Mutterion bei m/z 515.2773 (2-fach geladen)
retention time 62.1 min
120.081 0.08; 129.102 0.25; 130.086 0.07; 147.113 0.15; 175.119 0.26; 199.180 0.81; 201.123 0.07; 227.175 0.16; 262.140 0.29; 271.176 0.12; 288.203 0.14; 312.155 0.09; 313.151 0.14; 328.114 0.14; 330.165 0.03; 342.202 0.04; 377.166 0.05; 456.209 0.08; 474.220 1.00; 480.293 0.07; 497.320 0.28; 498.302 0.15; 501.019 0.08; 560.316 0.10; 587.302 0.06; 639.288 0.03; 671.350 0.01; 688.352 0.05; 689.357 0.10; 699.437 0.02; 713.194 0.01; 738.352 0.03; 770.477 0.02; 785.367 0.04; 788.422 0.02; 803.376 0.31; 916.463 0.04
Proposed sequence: LIDTIPDDK, probability 99%
Elemental formula: C45H76N10O17 | Theoretical neutral mass: 1028.5390 Da | Mass error: +1.0 ppm | Intensity explained: 68% | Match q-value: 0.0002 | Source protein: RecQ-like DNA helicase BLM (BLM, P54132) | Organism: Homo sapiens
Matched peaks:
y4	474.220
a2	199.180
y7	803.376
y2	262.140
y1-18	129.102
b2	227.175
y1	147.113
PDD internal	328.114
IDT-18 internal	312.155
y4-18	456.209
y1-17	130.086
y5	587.302
y3	377.166
y6	688.352
y7-18	785.367
b3	342.202
y8	916.463
IDT internal	330.165

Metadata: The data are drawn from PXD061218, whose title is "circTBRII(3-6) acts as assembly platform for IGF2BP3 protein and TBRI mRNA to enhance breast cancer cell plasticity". The sample under study is from Homo sapiens. Recorded for this sample: strain: MDA-MB-231; material: cell lysate; extract: RNA pull-down with biotinylated antisense probe, on-bead tryptic digest. Protein digestion was performed with trypsin. Fragment spectra were generated by HCD and measured on Orbitrap Exploris 480.